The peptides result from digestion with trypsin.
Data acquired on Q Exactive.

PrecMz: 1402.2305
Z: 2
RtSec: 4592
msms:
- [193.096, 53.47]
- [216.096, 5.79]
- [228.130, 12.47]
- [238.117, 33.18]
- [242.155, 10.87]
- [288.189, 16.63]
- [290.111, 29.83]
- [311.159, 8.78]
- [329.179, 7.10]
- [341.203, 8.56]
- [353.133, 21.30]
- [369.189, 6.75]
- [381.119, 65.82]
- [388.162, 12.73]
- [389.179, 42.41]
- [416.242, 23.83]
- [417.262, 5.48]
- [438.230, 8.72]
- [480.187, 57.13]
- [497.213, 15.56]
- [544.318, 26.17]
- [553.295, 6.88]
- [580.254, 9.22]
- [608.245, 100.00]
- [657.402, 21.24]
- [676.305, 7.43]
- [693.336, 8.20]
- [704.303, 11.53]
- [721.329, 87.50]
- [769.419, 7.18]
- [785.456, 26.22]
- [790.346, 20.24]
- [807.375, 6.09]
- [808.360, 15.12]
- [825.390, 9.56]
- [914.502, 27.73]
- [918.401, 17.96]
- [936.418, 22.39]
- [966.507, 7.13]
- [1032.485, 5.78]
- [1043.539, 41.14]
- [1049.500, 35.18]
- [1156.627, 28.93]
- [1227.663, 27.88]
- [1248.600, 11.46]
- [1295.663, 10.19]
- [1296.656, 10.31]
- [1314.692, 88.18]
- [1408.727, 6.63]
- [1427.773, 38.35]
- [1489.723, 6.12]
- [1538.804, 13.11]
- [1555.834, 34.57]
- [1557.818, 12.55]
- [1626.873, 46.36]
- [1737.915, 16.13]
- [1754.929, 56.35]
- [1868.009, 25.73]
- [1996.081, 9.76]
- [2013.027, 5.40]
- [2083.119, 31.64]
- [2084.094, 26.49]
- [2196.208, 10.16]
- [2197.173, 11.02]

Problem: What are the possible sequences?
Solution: [+57.0215]-YC[+57.0215]VQLSQIQAQISALEEQLQQIR
ID confidence: 90%
Alternative assignments: none

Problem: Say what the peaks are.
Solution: a1 = 193.10; internal-SQ = 216.10; internal-QLS = 329.18; b2 = 381.12; internal-C[+57.0215]VQ = 388.16; b3 = 480.19; y4 = 544.32; a4 = 580.25; b4 = 608.25; y5 = 657.40; a5 = 693.34; b5-NH3 = 704.30; b5 = 721.33; y13-H2O^2 = 769.42; y6 = 785.46; b6-H2O = 790.35; b6 = 808.36; y7 = 914.50; b7-H2O = 918.40; b7 = 936.42; b8-NH3 = 1032.49; y8 = 1043.54; b8 = 1049.50; y9 = 1156.63; y10 = 1227.66; b10 = 1248.60; y11 = 1314.69; y12 = 1427.77; b12 = 1489.72; y13-NH3 = 1538.80; y13 = 1555.83; y14 = 1626.87; y15-NH3 = 1737.92; y15 = 1754.93; y16 = 1868.01; y17 = 1996.08; y18 = 2083.12; y19 = 2196.21